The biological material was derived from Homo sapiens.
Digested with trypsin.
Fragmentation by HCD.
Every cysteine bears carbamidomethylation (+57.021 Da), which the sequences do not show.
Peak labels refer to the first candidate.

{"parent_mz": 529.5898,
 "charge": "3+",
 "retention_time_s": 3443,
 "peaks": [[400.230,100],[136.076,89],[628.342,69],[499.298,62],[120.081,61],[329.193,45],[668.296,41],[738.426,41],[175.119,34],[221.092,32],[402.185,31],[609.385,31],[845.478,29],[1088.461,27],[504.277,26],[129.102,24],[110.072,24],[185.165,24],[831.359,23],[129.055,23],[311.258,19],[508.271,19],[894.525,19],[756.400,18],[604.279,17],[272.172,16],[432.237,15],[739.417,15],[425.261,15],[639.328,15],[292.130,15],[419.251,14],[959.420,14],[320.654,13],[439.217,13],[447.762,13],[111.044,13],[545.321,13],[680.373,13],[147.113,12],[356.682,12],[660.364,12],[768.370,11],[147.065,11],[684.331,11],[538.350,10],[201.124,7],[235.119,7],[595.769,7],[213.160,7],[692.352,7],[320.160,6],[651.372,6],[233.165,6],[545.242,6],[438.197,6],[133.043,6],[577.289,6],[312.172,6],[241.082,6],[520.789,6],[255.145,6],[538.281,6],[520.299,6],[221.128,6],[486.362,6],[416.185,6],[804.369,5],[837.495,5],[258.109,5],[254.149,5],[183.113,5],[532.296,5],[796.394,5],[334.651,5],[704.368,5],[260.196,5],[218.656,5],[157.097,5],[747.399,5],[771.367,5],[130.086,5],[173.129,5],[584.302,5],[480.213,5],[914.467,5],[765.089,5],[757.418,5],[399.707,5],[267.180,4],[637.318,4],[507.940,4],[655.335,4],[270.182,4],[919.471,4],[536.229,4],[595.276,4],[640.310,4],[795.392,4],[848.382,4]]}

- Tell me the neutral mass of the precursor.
  1585.748 Da, the result of (m/z minus 1.00728) times 3.

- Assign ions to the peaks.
  175.119	y1 +R
272.172	y2 +P
329.193	y3 +G
400.230	y4 +A
499.298	y5 +V
628.342	y6 +E
756.400	y7 +Q
919.471	y8 +Y
508.271	b4
668.296	b5 +C
334.651	b5(2+)
831.359	b6 +Y
416.185	b6(2+)
959.420	b7 +Q
480.213	b7(2+)
1088.461	b8 +E
255.145	y2-NH3
258.109	QE internal
292.130	YQ internal
120.081	imm F
133.043	imm C(cam)
136.076	imm Y

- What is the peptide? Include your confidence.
  FRGFCYQEVAGPR, confident

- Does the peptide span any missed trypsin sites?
  1 altogether: after R2.

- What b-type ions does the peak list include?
  b4, b5, b6, b7 and b8.

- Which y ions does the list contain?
  y1, y2, y3, y4, y5, y6, y7 and y8.